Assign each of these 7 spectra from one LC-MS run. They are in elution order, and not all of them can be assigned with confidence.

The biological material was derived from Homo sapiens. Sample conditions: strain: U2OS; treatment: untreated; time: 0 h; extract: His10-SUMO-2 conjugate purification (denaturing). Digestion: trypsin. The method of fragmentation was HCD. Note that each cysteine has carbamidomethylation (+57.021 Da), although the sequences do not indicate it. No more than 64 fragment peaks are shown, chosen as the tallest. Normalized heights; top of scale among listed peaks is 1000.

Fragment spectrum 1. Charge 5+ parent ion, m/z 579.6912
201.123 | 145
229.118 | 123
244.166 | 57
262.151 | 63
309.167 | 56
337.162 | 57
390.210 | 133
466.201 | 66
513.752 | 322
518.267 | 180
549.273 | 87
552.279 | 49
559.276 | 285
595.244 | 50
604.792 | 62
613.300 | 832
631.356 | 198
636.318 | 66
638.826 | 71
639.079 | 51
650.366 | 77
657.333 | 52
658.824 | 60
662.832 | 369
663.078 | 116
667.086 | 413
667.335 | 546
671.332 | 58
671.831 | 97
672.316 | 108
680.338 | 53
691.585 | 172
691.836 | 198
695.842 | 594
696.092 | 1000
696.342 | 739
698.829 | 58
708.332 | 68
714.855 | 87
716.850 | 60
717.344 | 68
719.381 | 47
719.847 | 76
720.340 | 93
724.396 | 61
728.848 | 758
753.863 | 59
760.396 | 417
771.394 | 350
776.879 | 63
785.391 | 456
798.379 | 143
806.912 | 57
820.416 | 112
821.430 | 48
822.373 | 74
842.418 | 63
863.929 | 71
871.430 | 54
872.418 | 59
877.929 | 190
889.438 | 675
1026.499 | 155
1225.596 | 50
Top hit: LDNARQSAERNSNLVGAAHEELQQSR isolated at M+1 (leaning)
Neutral mass: 2893.420 Da (M+1 peak)
What each peak is: 201.12 = a2; 229.12 = b2; 262.15 = y2; 337.16 = internal GAAH; 390.21 = y3; 513.75 = y8^2+; 518.27 = y4; 549.27 = y9^2+; 604.79 = y11-NH3^2+; 613.30 = y11^2+; 631.36 = y5; 662.83 = y12^2+; 671.83 = b12^2+; 719.38 = y13^2+; 719.85 = b13-H2O^2+; 720.34 = b13-NH3^2+; 728.85 = b13^2+; 760.40 = y6; 776.88 = b14-NH3^2+; 785.39 = b7; 871.43 = y7-H2O; 872.42 = y7-NH3; 889.44 = y7; 1026.50 = y8; 1225.60 = y11

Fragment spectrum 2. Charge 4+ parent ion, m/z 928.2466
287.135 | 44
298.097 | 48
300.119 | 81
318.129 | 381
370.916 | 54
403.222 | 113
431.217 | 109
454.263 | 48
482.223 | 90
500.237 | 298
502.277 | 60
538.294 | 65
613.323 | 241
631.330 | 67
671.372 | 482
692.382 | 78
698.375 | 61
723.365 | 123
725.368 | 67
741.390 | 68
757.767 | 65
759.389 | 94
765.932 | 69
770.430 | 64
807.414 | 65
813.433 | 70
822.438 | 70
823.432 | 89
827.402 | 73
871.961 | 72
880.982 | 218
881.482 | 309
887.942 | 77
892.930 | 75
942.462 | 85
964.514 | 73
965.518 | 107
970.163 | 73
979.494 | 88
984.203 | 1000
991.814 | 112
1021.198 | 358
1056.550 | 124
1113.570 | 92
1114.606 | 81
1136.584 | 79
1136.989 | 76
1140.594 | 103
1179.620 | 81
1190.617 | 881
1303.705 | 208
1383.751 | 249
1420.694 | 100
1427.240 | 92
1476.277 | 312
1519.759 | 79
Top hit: TTDISIQPPSAQLEVQAGQVDVKLPEGHVPEGAGLK isolated at M+1 (leaning) / TTDISIQPPSAQ[Deamidated]LEVQAGQVDVKLPEGHVPEGAGLK (doubtful)
Neutral mass: 3708.957 Da (M+1 peak)
What each peak is under the best match: 287.14 = internal SAQ; 300.12 = b3-H2O; 318.13 = b3; 403.22 = a4; 431.22 = b4; 500.24 = b5-H2O; 613.32 = b6-H2O; 631.33 = b6; 671.37 = y7; 741.39 = b7-H2O; 759.39 = b7; 765.93 = y15^2+; 770.43 = y8; 964.51 = y10; 965.52 = y19^2+; 984.20 = y29^3+; 1056.55 = y21-NH3^2+; 1114.61 = y22^2+; 1190.62 = y12; 1303.71 = y13; 1427.24 = y28^2+

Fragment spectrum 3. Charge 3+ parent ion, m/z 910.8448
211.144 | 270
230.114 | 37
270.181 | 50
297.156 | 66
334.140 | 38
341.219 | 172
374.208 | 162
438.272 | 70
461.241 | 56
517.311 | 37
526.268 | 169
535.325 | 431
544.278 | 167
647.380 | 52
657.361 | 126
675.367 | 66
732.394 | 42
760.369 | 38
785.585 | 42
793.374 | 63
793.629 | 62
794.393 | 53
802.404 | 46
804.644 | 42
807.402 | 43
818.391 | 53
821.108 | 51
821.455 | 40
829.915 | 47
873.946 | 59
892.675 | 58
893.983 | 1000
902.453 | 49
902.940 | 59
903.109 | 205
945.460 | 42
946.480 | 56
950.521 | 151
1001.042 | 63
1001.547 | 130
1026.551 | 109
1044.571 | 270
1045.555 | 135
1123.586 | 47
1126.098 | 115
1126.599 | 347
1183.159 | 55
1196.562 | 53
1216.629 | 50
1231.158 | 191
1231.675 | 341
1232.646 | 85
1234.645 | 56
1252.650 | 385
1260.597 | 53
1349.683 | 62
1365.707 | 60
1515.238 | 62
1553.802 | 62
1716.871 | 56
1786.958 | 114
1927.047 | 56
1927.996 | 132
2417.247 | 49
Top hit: [Carbamyl]-IIPLYSTLPPQQQQRIFEPPPPK (fairly confident)
Calculated monoisotopic mass: 2729.4905 Da; Explained intensity: 42%; Neutral mass: 2729.513 Da
What each peak is: 270.18 = b2; 341.22 = y3; 374.21 = internal PLY; 438.27 = y4; 461.24 = internal PLYS; 535.33 = y5; 675.37 = internal PLYSTL; 821.11 = y21^3+; 893.98 = y15^2+; 950.52 = y16^2+; 1001.04 = y17^2+; 1001.55 = y17^2+ M+1; 1044.57 = y18^2+; 1126.10 = y19^2+; 1231.16 = y21^2+; 1786.96 = y15

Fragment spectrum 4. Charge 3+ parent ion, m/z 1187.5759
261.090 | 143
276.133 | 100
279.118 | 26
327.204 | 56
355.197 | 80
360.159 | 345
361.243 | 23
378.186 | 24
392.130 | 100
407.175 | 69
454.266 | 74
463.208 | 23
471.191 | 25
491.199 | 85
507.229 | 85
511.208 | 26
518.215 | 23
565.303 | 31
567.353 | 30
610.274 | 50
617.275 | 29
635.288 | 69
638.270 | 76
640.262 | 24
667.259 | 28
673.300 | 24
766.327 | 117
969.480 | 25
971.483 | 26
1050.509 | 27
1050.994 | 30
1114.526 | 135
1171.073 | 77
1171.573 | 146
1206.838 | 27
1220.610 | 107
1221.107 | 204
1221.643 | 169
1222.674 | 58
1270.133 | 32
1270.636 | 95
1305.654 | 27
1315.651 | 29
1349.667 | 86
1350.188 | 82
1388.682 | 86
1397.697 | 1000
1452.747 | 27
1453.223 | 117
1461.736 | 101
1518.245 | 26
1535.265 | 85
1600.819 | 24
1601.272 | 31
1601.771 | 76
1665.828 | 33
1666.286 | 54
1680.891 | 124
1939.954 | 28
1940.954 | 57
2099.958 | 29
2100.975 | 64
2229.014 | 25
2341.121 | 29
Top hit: VMEMFQPSAVVLQCGSDSLSGDRLGCFNLTIK isolated at M+1 (fairly confident)
Calculated monoisotopic mass: 3558.6979 Da; Explained intensity: 77%; Neutral mass: 3559.706 Da (M+1 peak)
What each peak is: 261.09 = internal ME; 276.13 = internal FQ; 279.12 = internal MF; 355.20 = internal PSAV; 360.16 = b3; 361.24 = y3; 392.13 = internal MEM; 407.18 = internal MFQ; 454.27 = internal PSAVV; 463.21 = a4; 491.20 = b4; 567.35 = internal PSAVVL; 610.27 = a5; 638.27 = b5; 766.33 = b6; 1050.51 = y19^2+; 1114.53 = y20^2+; 1171.07 = y21^2+; 1171.57 = y21^2+ M+1; 1220.61 = y22^2+; 1221.11 = y22^2+ M+1; 1270.13 = y23^2+; 1270.64 = y23^2+ M+1; 1305.65 = y24^2+; 1315.65 = b12-NH3; 1388.68 = y26-H2O^2+; 1397.70 = y26^2+; 1452.75 = y27-H2O^2+; 1453.22 = y27-NH3^2+; 1461.74 = y27^2+; 1535.27 = y28^2+; 1680.89 = y15; 1939.95 = y18; 1940.95 = y18 M+1; 2099.96 = y19; 2100.98 = y19 M+1; 2341.12 = y21

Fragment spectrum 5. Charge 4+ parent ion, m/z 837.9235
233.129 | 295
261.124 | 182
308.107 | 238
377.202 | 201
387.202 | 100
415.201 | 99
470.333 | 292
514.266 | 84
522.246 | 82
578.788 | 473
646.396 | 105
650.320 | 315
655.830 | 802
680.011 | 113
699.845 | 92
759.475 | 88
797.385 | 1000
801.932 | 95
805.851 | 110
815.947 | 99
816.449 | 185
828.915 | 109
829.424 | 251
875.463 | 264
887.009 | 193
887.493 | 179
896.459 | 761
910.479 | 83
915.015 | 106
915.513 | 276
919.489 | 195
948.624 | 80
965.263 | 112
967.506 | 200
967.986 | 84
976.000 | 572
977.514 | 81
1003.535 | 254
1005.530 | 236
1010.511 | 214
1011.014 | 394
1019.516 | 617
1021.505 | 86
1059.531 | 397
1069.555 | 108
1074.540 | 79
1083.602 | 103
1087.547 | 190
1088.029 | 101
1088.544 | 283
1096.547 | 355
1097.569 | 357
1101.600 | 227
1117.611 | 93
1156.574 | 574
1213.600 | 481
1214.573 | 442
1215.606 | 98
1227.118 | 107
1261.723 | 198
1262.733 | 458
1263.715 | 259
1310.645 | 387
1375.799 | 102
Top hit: KLGISFLEDLTDRNFSNSPGPYVFCITEK isolated at M+1 (fairly confident)
Calculated monoisotopic mass: 3346.6544 Da; Explained intensity: 62%; Neutral mass: 3347.665 Da (M+1 peak)
What each peak is: 233.13 = internal PY-CO; 261.12 = internal PY; 308.11 = internal FC; 377.20 = y3; 415.20 = internal PGPY; 514.27 = internal PGPYV; 578.79 = y9^2+; 646.40 = b6; 650.32 = y5; 655.83 = y11^2+; 680.01 = b18^3+; 759.48 = b7; 797.39 = y6; 801.93 = b14^2+; 875.46 = b15^2+; 896.46 = y7; 910.48 = b16-NH3^2+; 976.00 = b17^2+; 1003.54 = b9; 1010.51 = b18-H2O^2+; 1011.01 = b18-NH3^2+; 1019.52 = b18^2+; 1059.53 = y8; 1087.55 = b20-H2O^2+; 1088.03 = b20-NH3^2+; 1096.55 = b20^2+; 1156.57 = y9; 1213.60 = y10; 1310.65 = y11

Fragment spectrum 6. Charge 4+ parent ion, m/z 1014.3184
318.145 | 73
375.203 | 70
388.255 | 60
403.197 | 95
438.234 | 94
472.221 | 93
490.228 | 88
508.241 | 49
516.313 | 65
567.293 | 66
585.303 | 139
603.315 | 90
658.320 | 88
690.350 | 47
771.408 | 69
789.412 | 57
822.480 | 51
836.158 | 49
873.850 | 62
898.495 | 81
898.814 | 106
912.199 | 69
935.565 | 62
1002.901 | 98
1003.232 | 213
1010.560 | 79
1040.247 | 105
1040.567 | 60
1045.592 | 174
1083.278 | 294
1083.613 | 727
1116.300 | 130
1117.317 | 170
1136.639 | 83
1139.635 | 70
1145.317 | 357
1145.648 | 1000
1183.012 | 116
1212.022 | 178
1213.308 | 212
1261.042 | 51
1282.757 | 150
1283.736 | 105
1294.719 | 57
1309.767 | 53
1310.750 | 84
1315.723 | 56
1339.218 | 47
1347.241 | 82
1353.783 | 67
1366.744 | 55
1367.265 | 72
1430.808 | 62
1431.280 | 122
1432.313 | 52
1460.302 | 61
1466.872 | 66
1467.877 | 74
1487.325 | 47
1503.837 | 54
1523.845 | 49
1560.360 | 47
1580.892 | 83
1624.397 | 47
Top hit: TATFSISVLQCLDIQVRETQALILAPTRELAVQIQK (fairly confident)
Calculated monoisotopic mass: 4053.2296 Da; Explained intensity: 61%; Neutral mass: 4053.244 Da
What each peak is: 388.26 = y3; 403.20 = b4-H2O; 490.23 = b5-H2O; 508.24 = b5; 516.31 = y4; 603.32 = b6-H2O; 690.35 = b7-H2O; 789.41 = b8-H2O; 1002.90 = y26^3+; 1003.23 = y26^3+ M+1; 1045.59 = y27^3+; 1083.28 = y28^3+; 1083.61 = y28^3+ M+1; 1116.30 = y29^3+; 1145.32 = y30^3+; 1145.65 = y30^3+ M+1; 1183.01 = y31^3+; 1212.02 = y32^3+; 1261.04 = y33^3+; 1282.76 = y11; 1294.72 = y34^3+; 1309.77 = y23^2+; 1353.78 = y12; 1367.27 = y24^2+; 1466.87 = y13; 1467.88 = y13 M+1; 1503.84 = y26^2+; 1624.40 = y28^2+

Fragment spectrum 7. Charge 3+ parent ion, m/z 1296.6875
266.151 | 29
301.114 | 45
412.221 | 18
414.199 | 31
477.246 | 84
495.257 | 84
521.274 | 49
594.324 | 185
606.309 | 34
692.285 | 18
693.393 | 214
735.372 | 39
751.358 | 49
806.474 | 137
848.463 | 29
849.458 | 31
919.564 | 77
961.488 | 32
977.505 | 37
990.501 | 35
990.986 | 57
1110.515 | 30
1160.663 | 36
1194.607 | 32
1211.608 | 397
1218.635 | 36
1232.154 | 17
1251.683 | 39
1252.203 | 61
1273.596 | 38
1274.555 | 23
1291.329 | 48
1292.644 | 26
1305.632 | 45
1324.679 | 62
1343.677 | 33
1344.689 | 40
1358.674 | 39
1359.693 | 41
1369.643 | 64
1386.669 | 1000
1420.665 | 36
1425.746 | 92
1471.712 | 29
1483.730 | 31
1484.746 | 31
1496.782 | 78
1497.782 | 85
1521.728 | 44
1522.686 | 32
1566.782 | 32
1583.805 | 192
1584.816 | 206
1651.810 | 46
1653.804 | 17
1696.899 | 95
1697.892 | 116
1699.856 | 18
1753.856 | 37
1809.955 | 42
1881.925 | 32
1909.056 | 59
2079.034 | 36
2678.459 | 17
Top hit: [Carbamyl]-EQIYDVYRYLPPATQVVLISATLPHEILEMTNK (confident)
Calculated monoisotopic mass: 3887.0179 Da; Explained intensity: 71%; Neutral mass: 3887.041 Da
What each peak is: 266.15 = internal PPA; 301.11 = b2; 414.20 = b3; 477.25 = internal LPHE; 495.26 = internal PPATQ; 594.32 = internal PPATQV; 606.31 = y10^2+; 692.29 = b5; 735.37 = y6; 848.46 = y7; 977.51 = y8; 990.50 = b16^2+; 1110.52 = b8; 1211.61 = y10; 1232.15 = b21^2+; 1251.68 = y23^2+; 1273.60 = b9; 1324.68 = y11; 1358.67 = a10; 1369.64 = b10-NH3; 1386.67 = b10; 1425.75 = y12; 1483.73 = b11; 1496.78 = y13; 1497.78 = y13 M+1; 1566.78 = y14-NH3; 1583.81 = y14; 1584.82 = y14 M+1; 1651.81 = b13; 1696.90 = y15; 1697.89 = y15 M+1; 1809.96 = y16; 1909.06 = y17; 2079.03 = b17